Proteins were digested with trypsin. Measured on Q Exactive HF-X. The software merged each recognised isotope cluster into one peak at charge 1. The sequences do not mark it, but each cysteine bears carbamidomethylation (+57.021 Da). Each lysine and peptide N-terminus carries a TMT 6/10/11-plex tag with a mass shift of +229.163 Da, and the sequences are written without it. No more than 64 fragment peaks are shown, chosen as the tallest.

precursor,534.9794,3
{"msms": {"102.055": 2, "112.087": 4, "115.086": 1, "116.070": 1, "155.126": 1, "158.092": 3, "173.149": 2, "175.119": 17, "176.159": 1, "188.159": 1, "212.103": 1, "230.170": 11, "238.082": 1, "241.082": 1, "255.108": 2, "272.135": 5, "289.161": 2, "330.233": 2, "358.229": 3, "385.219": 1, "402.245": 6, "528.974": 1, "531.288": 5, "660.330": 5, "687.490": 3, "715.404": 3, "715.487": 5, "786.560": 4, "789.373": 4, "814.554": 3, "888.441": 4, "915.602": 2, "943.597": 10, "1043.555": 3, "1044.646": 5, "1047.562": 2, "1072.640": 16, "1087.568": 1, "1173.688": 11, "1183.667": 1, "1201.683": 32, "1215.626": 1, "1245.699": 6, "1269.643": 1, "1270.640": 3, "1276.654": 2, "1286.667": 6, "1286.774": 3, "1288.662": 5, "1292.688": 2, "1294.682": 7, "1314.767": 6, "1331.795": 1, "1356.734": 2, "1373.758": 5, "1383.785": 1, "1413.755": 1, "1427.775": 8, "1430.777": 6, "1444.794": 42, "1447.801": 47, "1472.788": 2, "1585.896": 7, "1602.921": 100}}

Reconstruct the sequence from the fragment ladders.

Since the precursor at m/z 534.9794 has charge 3+, its neutral mass is 1601.916 Da.

Take water plus a proton (19.018) as the start and read the y series from the C-terminus:
y1 175.119: +156.101 = R
y2 289.161: +114.042 = N
y3 402.245: +113.084 = L/I
y4 531.288: +129.043 = E
y5 660.330: +129.042 = E
y6 789.373: +129.043 = E
y7 888.441: +99.068 = V
y8 1245.699: +357.258 = K(+229.16)
Last y ion to whole peptide (MH+): 357.22 = Q with the terminal +229.16

Starting from a proton (1.007), the b series reads from the N-terminus:
b1 358.229: +357.222 = Q with the terminal +229.16
b2 715.487: +357.258 = K(+229.16)
b3 814.554: +99.067 = V
b4 943.597: +129.043 = E
b5 1072.640: +129.043 = E
b6 1201.683: +129.043 = E
b7 1314.767: +113.084 = L/I
The whole peptide (MH+ - H2O) lies 270.15 above the last b ion, matching possibly N + R

With a calculated mass of 1601.914 Da, QKVEEELNR is the matched peptide. The masses do not tell L from I, so that choice is not read from the ladders.

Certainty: confident, 99%
Peak identities:
175.119,y1
289.161,y2
402.245,y3
531.288,y4
660.330,y5
789.373,y6
888.441,y7
1245.699,y8
358.229,b1
715.487,b2
814.554,b3
943.597,b4
1072.640,b5
1201.683,b6
1314.767,b7
158.092,y1-NH3
272.135,y2-NH3
385.219,y3-NH3
1183.667,b6-H2O
330.233,a1
687.490,a2
786.560,a3
915.602,a4
1044.646,a5
1173.688,a6
1286.774,a7
528.974,precursor-H2O³⁺
1602.921,precursor
102.055,Imm-E
112.087,Imm-R-NH3
230.170,tag ion